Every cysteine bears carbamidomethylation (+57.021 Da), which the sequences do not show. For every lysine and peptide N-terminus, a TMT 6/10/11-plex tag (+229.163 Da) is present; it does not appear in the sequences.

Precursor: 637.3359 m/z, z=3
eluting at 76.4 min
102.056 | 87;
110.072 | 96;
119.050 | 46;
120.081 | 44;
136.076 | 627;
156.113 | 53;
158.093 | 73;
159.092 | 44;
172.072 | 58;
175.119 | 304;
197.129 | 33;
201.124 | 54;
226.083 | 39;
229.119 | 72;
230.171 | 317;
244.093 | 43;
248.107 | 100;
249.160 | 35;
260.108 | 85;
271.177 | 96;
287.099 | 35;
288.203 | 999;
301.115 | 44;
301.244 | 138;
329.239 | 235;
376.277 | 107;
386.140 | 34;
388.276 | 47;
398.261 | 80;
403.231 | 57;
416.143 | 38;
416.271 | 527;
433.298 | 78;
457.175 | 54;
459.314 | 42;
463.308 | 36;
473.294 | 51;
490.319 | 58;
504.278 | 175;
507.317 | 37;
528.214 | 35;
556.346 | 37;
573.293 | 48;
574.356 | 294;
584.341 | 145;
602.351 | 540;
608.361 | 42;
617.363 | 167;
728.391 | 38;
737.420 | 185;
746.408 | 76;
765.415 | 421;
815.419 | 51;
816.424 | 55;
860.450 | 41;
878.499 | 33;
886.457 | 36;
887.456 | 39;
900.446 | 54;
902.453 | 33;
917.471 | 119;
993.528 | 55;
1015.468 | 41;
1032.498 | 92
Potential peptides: {"VSWYLDGNEITDLR": "very strong"}
Mods: only the fixed ones | Formula: C83[13C]4H133N20[15N]O27 | Backbone bonds with an ion: 13 of 13 | Protein match: Titin (Ttn, A2ASS6) | Protein positions: 5781-5794 | Residues whose order the peaks leave open: none
Ion assignments:
175.119: y1 +R
288.203: y2 +L
403.231: y3 +D
504.278: y4 +T
617.363: y5 +I
746.408: y6 +E
860.450: y7 +N
917.471: y8 +G
1032.498: y9 +D
573.293: y10++ +L
329.239: b1 +V
416.271: b2 +S
602.351: b3 +W
765.415: b4 +Y
878.499: b5 +L
993.528: b6 +D
158.093: y1-NH3
271.177: y2-NH3
728.391: y6-H2O
900.446: y8-NH3
1015.468: y9-NH3
398.261: b2-H2O
584.341: b3-H2O
301.244: a1
388.276: a2
574.356: a3
737.420: a4
172.072: internal GN
201.124: internal LD-CO
226.083: internal NE-H2O
229.119: internal LD
244.093: internal NE
287.099: internal DGN
301.115: internal GNE
416.143: internal DGNE
102.056: E immonium
136.076: Y immonium
159.092: W immonium
230.171: whole tag

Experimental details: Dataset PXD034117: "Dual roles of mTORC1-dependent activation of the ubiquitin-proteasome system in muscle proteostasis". The sample comes from Mus musculus. Protease: trypsin. Spectra were acquired on Q Exactive HF.